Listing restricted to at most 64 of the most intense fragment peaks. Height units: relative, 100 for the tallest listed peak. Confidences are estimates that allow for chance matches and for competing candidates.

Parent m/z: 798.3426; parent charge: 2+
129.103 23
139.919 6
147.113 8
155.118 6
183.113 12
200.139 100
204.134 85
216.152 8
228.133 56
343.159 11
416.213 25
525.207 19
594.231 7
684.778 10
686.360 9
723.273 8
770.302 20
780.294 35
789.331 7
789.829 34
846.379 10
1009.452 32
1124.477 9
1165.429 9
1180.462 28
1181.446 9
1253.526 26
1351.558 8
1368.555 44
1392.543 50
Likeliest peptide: NLDEN[Deamidated]YC[Carbamidomethyl]RNPDGK [very high]
Molecular formula: C64H98N20O26S
Monoisotopic mass: 1594.6682 Da
Error: +1.5 ppm
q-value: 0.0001
Species: Homo sapiens
Assignments: 129.10: y1-H2O | 147.11: y1 | 200.14: a2 | 204.13: y2 | 228.13: b2 | 343.16: b3 | 416.21: y4 | 525.21: b8-NH3^2 | 684.78: y11^2 | 686.36: y6 | 789.33: parent-H2O^2 | 789.83: parent-NH3^2 | 846.38: y7 | 1009.45: y8 | 1124.48: y9 | 1180.46: b9 | 1253.53: y10 | 1368.56: y11 | 1392.54: b11

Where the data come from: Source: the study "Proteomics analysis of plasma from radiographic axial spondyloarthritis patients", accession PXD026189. Sample from Homo sapiens. Plasma depleted of six abundant proteins (Hu6 affinity cartridge), short SDS-PAGE migration, single band excised, trypsin digestion, label-free LC-MS/MS on Q Exactive HF. Conditions of this sample: material: depleted plasma; time: baseline; treatment: none (pre-treatment); clinical group: axial spondyloarthritis, responder. The protease used was trypsin. MS/MS acquired on Q Exactive HF.